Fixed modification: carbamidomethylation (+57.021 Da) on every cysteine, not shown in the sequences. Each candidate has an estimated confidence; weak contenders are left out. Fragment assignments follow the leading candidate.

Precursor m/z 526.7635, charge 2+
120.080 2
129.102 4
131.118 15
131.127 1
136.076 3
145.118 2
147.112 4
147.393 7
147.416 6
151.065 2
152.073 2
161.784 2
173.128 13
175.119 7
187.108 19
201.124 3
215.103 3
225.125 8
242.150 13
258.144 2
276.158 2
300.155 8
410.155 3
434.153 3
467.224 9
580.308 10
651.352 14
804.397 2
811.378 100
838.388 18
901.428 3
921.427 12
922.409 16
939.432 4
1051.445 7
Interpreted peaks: 175.119 is y1+ +R, 467.224 is y3+ +YE, 580.308 is y4+ +L, 811.378 is y6+ +CA, 939.432 is y7+ +Q, 242.150 is b2+ +LQ, 921.427 is y7-H2O+, 922.409 is y7-NH3+, 225.125 is b2-NH3+, 136.076 is Y immonium
Assignment: LQCALYER
Estimated probability: 99%
Other contenders: none
Theoretical neutral mass: 1051.5121 Da; Error: +0.4 ppm; Bond coverage: 5 of 7; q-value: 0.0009; Neutral mass: 1051.512 Da

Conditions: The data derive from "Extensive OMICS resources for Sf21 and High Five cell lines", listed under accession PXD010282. Species listed for the study: Spodoptera frugiperda and Trichoplusia ni. Sample conditions: strain: High Five; material: cells; extract: tryptic peptides, high pH reversed-phase prefractionated; method: MaxQuant Andromeda peak list, HCD FTMS. The protease used was trypsin. The peak lists were processed by MaxQuant, which moves fragments of known charge to their 1+ m/z.